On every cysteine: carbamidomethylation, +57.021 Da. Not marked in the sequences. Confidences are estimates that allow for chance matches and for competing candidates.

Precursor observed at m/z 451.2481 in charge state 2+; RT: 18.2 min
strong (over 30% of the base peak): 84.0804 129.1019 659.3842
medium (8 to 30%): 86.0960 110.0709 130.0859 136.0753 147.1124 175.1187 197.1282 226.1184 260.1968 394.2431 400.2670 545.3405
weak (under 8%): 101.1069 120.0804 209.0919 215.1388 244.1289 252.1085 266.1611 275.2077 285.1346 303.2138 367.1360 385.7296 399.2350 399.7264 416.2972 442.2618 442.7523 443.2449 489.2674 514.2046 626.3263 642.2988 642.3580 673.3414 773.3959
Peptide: KFHNDLK
Certainty: 0.99
Mods: none
Mass error: -0.1 ppm
Share of listed intensity explained: 58%
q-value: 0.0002
Precursor neutral mass: 900.482 Da
Order taken from the database: N4-D5
Ions assigned: 147.11 y1 | 260.20 y2 | 489.27 y4 | 626.33 y5 | 773.40 y6 | 642.30 b5 | 129.10 y1-H2O | 130.09 y1-NH3 | 101.11 a1 | 367.14 internal HND | 514.20 internal FHND | 84.08 imm K-NH3 | 86.10 imm L/I | 110.07 imm H | 120.08 imm F

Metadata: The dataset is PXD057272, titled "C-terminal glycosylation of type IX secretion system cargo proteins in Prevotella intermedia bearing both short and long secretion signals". Organism of origin: Prevotella intermedia ATCC 25611 = DSM 20706. Sample details: strain: ATCC 25611; medium: brain-heart infusion and tryptic soy broth with hemin, vitamin K and cysteine; time: 24 h growth. Proteins were cut into peptides with trypsin. Acquisition instrument: Orbitrap Fusion Lumos.